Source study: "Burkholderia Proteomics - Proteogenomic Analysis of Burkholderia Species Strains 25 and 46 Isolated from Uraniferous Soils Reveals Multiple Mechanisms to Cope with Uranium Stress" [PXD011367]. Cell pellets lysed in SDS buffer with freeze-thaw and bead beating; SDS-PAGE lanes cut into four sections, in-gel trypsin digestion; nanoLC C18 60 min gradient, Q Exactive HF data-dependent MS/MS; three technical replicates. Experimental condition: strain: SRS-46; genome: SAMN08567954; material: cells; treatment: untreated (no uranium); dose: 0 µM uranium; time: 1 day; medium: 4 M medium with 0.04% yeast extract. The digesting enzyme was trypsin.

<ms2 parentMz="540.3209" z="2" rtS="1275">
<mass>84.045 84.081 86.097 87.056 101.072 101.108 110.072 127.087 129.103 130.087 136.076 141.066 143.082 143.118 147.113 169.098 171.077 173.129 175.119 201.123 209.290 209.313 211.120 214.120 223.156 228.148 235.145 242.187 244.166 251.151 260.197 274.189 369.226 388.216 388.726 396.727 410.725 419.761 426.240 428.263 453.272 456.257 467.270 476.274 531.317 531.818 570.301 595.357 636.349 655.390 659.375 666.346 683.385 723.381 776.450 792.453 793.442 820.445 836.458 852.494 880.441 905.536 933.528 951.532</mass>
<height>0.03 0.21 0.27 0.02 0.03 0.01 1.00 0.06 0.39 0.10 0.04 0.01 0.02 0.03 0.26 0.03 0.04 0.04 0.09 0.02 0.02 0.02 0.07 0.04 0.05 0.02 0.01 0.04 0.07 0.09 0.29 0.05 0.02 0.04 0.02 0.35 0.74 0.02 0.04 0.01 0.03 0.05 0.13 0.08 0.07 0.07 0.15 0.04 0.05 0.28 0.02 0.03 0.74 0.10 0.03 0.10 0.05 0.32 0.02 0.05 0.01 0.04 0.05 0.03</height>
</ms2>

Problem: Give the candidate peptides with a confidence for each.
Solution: ARVENIHLK [very high]

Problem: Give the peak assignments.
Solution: 110.07 is immonium H; 410.73 is b7++; 683.39 is b6+; 129.10 is y1-H2O+; 820.45 is b7+; 260.20 is y2+; 655.39 is a6+; 86.10 is immonium L/I; 147.11 is y1+; 84.08 is immonium K-NH3; 570.30 is b5+; 467.27 is b8++; 792.45 is a7+; 130.09 is y1-NH3+; 251.15 is int IH; 531.82 is precursor-H2O++ isotope; 211.12 is b2-NH3+; 531.32 is precursor-H2O++; 456.26 is b4+; 933.53 is b8+; 223.16 is int IH-CO; 852.49 is y7+; 242.19 is y2-H2O+; 905.54 is a8+; 84.05 is immonium E-H2O; 228.15 is b2+; 87.06 is immonium N; 428.26 is a4+; 101.11 is immonium K

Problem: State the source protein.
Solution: Succinate dehydrogenase flavoprotein subunit (DPR02_30330, A0AAQ0FAA4, Burkholderia cepacia), residues 495 to 503; number of other genes with the same peptide: 9.

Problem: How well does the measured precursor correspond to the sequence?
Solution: With a calculated m/z of 540.3196, the error comes to +2.3 ppm.

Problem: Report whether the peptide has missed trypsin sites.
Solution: 1 altogether: after R2.

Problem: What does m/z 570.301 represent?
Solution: Identity of m/z 570.301: b5+ - the first 5 residues (ARVEN), charge 1+.